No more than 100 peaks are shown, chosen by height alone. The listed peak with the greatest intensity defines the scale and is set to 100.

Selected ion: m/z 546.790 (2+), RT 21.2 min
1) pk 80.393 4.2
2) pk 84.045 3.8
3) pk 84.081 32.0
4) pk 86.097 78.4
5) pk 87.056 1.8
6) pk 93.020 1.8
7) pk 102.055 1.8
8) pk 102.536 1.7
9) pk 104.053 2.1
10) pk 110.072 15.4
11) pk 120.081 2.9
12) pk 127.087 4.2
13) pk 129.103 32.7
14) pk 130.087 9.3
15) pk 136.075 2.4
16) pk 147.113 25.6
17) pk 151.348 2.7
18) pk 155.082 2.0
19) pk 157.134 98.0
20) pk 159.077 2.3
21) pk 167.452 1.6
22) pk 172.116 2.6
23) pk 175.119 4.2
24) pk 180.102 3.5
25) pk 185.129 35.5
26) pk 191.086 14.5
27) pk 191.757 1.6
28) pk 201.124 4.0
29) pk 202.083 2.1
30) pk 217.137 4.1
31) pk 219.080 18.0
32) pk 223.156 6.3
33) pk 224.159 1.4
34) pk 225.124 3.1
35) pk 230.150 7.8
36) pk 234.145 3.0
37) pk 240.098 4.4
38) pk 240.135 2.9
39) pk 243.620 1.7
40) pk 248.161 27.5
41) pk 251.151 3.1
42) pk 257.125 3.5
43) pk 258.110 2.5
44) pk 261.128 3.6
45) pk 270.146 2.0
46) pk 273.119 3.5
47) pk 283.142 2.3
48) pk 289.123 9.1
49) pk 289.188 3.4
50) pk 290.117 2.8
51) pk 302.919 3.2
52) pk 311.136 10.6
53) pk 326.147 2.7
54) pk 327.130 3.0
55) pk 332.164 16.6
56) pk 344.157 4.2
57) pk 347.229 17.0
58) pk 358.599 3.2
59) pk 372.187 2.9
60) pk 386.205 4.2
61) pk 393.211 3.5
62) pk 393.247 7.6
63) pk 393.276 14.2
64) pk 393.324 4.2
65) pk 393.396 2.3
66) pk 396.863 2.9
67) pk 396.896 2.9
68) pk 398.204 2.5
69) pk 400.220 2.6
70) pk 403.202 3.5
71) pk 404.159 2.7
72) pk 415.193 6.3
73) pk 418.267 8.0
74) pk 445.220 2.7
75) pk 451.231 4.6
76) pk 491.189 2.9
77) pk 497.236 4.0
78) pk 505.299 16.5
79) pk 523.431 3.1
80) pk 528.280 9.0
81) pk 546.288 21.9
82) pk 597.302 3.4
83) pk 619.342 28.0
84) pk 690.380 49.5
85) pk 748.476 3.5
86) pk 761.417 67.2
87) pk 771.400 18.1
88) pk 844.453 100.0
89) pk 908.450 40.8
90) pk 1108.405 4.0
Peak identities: 147.113 [y1] | 248.161 [y2] | 347.229 [y3] | 418.267 [y4] | 505.299 [y5] | 619.342 [y6] | 690.380 [y7] | 761.417 [y8] | 908.450 [y9] | 185.129 [b2] | 332.164 [b3] | 403.202 [b4] | 129.103 [y1-H2O] | 130.087 [y1-NH3] | 230.150 [y2-H2O] | 844.453 [y9-CH4SO] | 157.134 [a2] | 159.077 [internal-SA] | 191.086 [internal-M(+15.99)A-CO] | 201.124 [internal-VT] | 202.083 [internal-NS] | 219.080 [internal-M(+15.99)A] | 257.125 [internal-AAN] | 261.128 [internal-IM(+15.99)] | 273.119 [internal-ANS] | 290.117 [internal-M(+15.99)AA] | 344.157 [internal-AANS] | 372.187 [internal-NSAV] | 404.159 [internal-M(+15.99)AAN] | 84.081 [imm. K-NH3] | 86.097 [imm. L/I] | 87.056 [imm. N] | 104.053 [imm. M]
Peptide: AIM(+15.99)AANSAVTK
Chance of being right: 0.99
Next best: none
PTMs: oxidation on M3
Elemental formula: C45H81N13O16S
Calculated mass: 1091.5645 Da
Bond coverage: 9 of 10
Precursor neutral mass: 1091.565 Da

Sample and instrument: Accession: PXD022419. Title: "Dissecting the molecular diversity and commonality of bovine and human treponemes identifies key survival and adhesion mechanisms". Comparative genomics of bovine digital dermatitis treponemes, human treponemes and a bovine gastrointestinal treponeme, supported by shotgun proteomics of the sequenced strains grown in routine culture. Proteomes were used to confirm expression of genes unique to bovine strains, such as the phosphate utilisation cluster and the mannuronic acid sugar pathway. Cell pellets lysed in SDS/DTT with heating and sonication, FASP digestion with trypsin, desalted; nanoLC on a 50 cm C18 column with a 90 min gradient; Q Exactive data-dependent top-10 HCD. Experimental condition: organism: Treponema phagedenis; material: cell pellet. Digest: trypsin. The spectra were recorded on Q Exactive.